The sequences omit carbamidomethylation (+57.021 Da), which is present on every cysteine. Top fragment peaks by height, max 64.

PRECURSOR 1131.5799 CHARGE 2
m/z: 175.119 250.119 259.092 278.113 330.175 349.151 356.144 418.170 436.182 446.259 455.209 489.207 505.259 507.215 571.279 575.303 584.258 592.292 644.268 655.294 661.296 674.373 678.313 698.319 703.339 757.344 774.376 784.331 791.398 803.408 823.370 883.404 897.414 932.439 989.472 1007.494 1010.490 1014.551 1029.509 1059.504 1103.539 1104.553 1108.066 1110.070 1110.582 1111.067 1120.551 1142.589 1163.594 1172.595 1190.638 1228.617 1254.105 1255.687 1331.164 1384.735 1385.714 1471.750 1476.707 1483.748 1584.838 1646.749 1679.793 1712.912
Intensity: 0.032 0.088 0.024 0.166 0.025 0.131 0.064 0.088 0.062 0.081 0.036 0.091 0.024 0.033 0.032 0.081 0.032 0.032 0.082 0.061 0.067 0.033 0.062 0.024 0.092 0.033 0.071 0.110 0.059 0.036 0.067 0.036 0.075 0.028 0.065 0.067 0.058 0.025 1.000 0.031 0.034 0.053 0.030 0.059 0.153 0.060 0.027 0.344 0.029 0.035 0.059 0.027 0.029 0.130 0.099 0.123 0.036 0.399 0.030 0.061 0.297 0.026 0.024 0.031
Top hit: NYASAK(carb)LSELLPEEVEAEVK
Confidence: secure
Close rivals: nothing close
Monoisotopic mass: 2261.1427 Da
Bonds covered: 15 of 19
Source protein: Nucleolar protein 58 (NOP58, Q9Y2X3)
Protein positions: 216-235
Taxon: Homo sapiens
Neutral mass: 2261.145 Da
Order not fixed by the main ion series: N1-Y2, A17-K20
Peak assignments: 250.119 a2, 259.092 EE internal, 278.113 b2, 330.175 SAK(carb) internal, 349.151 b3, 356.144 PEE internal, 418.170 b4-H2O, 436.182 b4, 446.259 y4, 489.207 b5-H2O, 507.215 b5, 575.303 y5, 584.258 PEEVE internal, 655.294 PEEVEA internal, 661.296 b6-NH3, 674.373 y6, 678.313 b6, 774.376 b7-NH3, 791.398 b7, 803.408 y7, 932.439 y8, 989.472 b9-H2O, 1007.494 b9, 1029.509 y9, 1103.539 b10-NH3, 1120.551 b10, 1142.589 y10, 1255.687 y11, 1384.735 y12, 1471.750 y13, 1584.838 y14

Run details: Species: Homo sapiens. Sample conditions: strain: LoVo. The proteins were cleaved with trypsin. Spectra were acquired by HCD fragmentation.